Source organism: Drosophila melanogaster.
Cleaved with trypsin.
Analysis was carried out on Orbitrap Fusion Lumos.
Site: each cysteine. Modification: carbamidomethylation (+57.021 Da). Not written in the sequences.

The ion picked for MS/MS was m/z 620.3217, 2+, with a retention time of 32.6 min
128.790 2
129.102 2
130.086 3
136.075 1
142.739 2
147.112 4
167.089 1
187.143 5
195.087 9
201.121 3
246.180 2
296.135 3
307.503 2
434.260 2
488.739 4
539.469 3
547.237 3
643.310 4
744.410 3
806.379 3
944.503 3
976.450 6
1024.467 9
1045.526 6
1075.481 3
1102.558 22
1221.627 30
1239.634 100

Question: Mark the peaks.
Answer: [(147.112, "y1"), (246.180, "y2"), (434.260, "y4"), (944.503, "y8"), (1102.558, "y10"), (195.087, "b2"), (296.135, "b3"), (643.310, "b6"), (806.379, "b7"), (129.102, "y1-18"), (130.086, "y1-17"), (976.450, "b9-18"), (1239.634, "parent"), (136.075, "Imm-Y")]

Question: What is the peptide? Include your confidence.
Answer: HGTSLFYTSVK 99%

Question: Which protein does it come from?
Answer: Dynein light intermediate chain (Dlic, Q9VZ20), residues 260 to 270.

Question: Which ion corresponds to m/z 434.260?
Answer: The signal at m/z 434.260 is annotated y4: the last 4 residues (TSVK), charge 1+.

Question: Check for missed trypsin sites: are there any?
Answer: No, none.

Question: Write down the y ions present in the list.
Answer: y1, y2, y4, y8 and y10.